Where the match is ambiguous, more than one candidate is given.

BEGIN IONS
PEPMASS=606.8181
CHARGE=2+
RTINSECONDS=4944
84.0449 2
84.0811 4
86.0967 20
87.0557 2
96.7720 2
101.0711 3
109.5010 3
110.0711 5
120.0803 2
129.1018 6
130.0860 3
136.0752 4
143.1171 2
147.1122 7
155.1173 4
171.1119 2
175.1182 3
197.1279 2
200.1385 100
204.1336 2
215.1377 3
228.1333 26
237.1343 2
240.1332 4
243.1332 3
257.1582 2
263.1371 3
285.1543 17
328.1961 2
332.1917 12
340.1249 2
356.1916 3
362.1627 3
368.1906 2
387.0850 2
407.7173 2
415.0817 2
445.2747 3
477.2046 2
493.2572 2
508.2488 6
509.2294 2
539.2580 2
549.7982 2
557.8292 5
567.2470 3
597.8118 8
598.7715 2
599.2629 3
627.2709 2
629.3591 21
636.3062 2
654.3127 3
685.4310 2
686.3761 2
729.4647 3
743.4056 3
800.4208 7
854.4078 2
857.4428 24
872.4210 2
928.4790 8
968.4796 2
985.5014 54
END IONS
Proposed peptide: [Carbamidomethyl]-GLGAGGNPSIGQK (fair, 65%)
Neutral mass: 1211.622 Da
Assigned peaks:
m/z 84.0449: immonium Q-NH3
m/z 84.0811: immonium K-NH3
m/z 86.0967: immonium L/I
m/z 87.0557: a1
m/z 101.0711: immonium Q
m/z 129.1018: y1-H2O
m/z 130.0860: y1-NH3
m/z 143.1171: internal LG-CO
m/z 147.1122: y1
m/z 171.1119: internal LG
m/z 200.1385: a2
m/z 228.1333: b2
m/z 257.1582: a3
m/z 285.1543: b3
m/z 328.1961: a4
m/z 332.1917: y3
m/z 356.1916: b4
m/z 445.2747: y4
m/z 493.2572: y11++
m/z 549.7982: y12++
m/z 567.2470: b7-NH3
m/z 597.8118: prec-H2O++
m/z 629.3591: y6
m/z 743.4056: y7
m/z 800.4208: y8
m/z 857.4428: y9
m/z 928.4790: y10
m/z 968.4796: y11-NH3
m/z 985.5014: y11

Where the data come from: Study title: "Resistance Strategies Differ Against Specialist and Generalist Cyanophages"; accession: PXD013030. Digestion enzyme: trypsin. The measurements used Q Exactive as the mass spectrometer and HCD for fragmentation.